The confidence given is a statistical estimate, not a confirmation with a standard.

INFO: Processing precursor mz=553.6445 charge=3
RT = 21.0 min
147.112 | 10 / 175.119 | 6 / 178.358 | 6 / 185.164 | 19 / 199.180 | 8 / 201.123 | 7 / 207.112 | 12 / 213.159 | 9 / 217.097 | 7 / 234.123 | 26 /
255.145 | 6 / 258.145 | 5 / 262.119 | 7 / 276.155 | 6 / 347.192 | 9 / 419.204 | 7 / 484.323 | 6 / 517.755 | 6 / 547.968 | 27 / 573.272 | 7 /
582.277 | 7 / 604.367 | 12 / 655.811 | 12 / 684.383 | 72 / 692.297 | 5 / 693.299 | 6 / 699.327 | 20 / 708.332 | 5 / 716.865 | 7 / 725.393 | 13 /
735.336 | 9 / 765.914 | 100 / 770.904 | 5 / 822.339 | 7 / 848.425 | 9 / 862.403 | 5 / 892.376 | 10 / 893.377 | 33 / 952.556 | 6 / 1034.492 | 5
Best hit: KYC(+57.02)VRPNTGVVLPR
Est. probability: 90%
Elemental formula: C73H123N23O19S
Calculated monoisotopic mass: 1657.9086 Da
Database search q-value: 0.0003
Matched peaks:
* 175.119 = y1
* 484.323 = y4
* 952.556 = y9
* 604.367 = y11^2+
* 684.383 = y12^2+
* 765.914 = y13^2+
* 255.145 = y2-NH3
* 547.968 = p-NH3^3+
* 185.164 = VL-CO internal
* 213.159 = VL internal
* 258.145 = TGV internal

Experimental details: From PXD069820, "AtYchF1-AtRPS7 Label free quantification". In terms of species, the sample is from Arabidopsis thaliana. Recorded for this sample: material: whole seedlings; time: 11 days old. The protein sample was treated with trypsin for digestion. These are HCD spectra acquired on Orbitrap Fusion Lumos.